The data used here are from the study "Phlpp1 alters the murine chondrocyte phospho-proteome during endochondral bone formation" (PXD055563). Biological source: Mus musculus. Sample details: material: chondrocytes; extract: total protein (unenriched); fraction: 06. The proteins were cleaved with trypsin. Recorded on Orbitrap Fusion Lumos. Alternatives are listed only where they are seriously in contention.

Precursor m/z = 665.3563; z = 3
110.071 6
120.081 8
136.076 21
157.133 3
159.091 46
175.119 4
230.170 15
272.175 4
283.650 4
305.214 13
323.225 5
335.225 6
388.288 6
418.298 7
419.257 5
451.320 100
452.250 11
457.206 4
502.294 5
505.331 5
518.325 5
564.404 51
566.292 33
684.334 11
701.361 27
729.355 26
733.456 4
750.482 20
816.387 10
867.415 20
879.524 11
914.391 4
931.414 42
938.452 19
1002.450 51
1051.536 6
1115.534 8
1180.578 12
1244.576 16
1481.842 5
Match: (tmtpro)-M(ox)NYSDAIEWLK(tmtpro)
Assignment confidence: high
Molecular formula: C78[13C]14H142N16[15N]4O26S
Calculated mass: 1993.0476 Da
Intensity explained: 84%
Backbone bonds with an ion: 10 of 10
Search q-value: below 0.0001
Protein's organism: Mus musculus
Peak annotations: {"451.320": "y1", "564.404": "y2", "750.482": "y3", "879.524": "y4", "452.250": "b1", "566.292": "b2", "729.355": "b3", "816.387": "b4", "931.414": "b5", "1002.450": "b6", "1115.534": "b7", "1244.576": "b8", "733.456": "y3-NH3", "502.294": "b2-CH4SO", "867.415": "b5-CH4SO", "914.391": "b5-NH3", "938.452": "b6-CH4SO", "1051.536": "b7-CH4SO", "1180.578": "b8-CH4SO", "701.361": "a3", "136.076": "imm(Y)", "159.091": "imm(W)", "305.214": "intact tag"}